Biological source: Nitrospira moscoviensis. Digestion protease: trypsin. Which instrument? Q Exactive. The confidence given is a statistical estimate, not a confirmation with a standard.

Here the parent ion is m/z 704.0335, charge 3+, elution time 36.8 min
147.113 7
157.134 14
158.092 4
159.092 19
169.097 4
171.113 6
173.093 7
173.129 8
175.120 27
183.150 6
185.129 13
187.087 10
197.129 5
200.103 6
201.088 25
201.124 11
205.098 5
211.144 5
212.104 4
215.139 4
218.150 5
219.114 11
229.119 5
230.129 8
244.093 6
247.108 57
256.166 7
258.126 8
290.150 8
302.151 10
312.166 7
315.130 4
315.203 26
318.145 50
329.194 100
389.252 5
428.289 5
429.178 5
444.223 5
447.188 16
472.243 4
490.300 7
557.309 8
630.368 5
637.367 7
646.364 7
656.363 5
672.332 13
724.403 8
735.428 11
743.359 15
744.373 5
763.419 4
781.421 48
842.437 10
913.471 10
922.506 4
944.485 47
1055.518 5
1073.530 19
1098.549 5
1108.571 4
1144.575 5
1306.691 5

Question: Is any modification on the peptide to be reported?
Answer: None.

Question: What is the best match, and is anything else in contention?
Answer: AIAESLAQAGADVAVADLDPGR
Probability correct: 99%

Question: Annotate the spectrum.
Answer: 157.134 -> a(2)+, 158.092 -> y(1)-NH3+, 175.120 -> y(1)+, 185.129 -> b(2)+, 200.103 -> internal-AGA, 244.093 -> internal-GAD, 256.166 -> b(3)+, 312.166 -> y(3)-NH3+, 315.130 -> internal-AGAD, 329.194 -> y(3)+, 444.223 -> y(4)+, 472.243 -> b(5)+, 557.309 -> y(5)+, 656.363 -> b(7)+, 672.332 -> y(6)+, 743.359 -> y(7)+, 842.437 -> y(8)+, 913.471 -> y(9)+, 1098.549 -> b(12)+

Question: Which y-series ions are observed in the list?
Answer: y1, y3, y4, y5, y6, y7, y8 and y9.